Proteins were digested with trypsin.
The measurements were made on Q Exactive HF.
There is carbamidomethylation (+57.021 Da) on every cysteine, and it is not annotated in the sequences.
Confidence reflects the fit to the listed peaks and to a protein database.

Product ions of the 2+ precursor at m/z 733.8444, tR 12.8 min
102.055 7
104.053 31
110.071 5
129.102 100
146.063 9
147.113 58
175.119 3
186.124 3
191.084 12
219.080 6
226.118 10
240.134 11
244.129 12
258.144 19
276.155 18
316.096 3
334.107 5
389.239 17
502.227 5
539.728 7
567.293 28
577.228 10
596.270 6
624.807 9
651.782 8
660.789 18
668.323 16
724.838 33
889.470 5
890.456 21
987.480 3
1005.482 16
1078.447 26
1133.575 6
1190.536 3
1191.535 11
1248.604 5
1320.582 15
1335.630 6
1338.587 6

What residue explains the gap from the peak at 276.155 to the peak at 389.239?
The gap is 113.084, which matches leucine or isoleucine (L/I), residue mass 113.084.

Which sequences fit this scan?
MSDKDTREDIQ(+0.98)K (firm)

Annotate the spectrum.
102.055 -> imm. E; 104.053 -> imm. M; 129.102 -> y1-H2O+; 147.113 -> y1+; 191.084 -> a2+; 219.080 -> b2+; 244.129 -> internal DK; 258.144 -> y2-H2O+; 276.155 -> y2+; 316.096 -> b3-H2O+; 334.107 -> b3+; 389.239 -> y3+; 502.227 -> internal DTRE; 539.728 -> b9++; 567.293 -> y9++; 577.228 -> b5+; 596.270 -> b10++; 624.807 -> y10++; 651.782 -> b11-H2O++; 660.789 -> b11++; 668.323 -> y11++; 724.838 -> parent-H2O++; 890.456 -> y7+; 987.480 -> y8-H2O+; 1005.482 -> y8+; 1078.447 -> b9+; 1133.575 -> y9+; 1191.535 -> b10+; 1248.604 -> y10+; 1320.582 -> b11+; 1335.630 -> y11+

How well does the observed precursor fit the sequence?
Error +1.6 ppm vs. calculated m/z 733.8432.

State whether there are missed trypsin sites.
2, located after K4 and R7.

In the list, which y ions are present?
y1, y2, y3, y7, y8, y9, y10 and y11.